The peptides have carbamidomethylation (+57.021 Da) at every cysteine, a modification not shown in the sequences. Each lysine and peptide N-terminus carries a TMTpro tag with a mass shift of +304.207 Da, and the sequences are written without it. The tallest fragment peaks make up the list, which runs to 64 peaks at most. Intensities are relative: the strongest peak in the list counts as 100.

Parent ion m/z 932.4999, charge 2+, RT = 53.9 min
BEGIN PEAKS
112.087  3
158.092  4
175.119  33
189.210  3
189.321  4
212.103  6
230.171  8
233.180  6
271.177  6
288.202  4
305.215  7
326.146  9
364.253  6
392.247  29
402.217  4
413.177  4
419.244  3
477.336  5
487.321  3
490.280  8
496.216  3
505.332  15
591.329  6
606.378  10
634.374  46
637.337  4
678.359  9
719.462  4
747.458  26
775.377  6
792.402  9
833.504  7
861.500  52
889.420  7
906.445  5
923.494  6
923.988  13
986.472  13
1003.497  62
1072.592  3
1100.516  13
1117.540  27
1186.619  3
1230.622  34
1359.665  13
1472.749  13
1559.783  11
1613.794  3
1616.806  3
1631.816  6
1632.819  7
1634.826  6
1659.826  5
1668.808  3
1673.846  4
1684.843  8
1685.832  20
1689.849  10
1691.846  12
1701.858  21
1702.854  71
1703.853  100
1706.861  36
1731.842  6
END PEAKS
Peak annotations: 112.087 = imm R-NH3; 158.092 = y1-NH3; 175.119 = y1; 212.103 = internal-NP; 271.177 = y2-NH3; 288.202 = y2; 305.215 = cleaved tag; 326.146 = internal-NPN; 364.253 = a1; 392.247 = b1; 402.217 = y3-NH3; 413.177 = internal-PNNS; 419.244 = y3; 477.336 = a2; 487.321 = b2-H2O; 490.280 = y4; 505.332 = b2; 591.329 = y5; 606.378 = a3; 634.374 = b3; 678.359 = y6; 719.462 = a4; 747.458 = b4; 775.377 = y7-NH3; 792.402 = y7; 833.504 = a5; 861.500 = b5; 889.420 = y8-NH3; 906.445 = y8; 923.494 = prec-H2O²⁺; 923.988 = prec-NH3²⁺; 986.472 = y9-NH3; 1003.497 = y9; 1072.592 = b7; 1100.516 = y10-NH3; 1117.540 = y10; 1230.622 = y11; 1359.665 = y12; 1472.749 = y13; 1559.783 = b12-NH3
Top candidate: SLELNPNNSTAMLR (99%)
PTMs: only the fixed ones | Elemental formula: C72[13C]7H135N21[15N]2O26S | Calculated mass: 1862.9845 Da | Mass error: +0.4 ppm | Share of listed intensity explained: 61% | Bond coverage: 13 of 13 | Source protein: Protein SGT1 homolog (SUGT1, Q9Y2Z0)

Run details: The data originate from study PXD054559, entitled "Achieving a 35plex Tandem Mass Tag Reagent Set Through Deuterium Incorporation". This one is from Homo sapiens. Recorded for this sample: material: cells. Proteolytic enzyme: trypsin. Precursors were fragmented using HCD.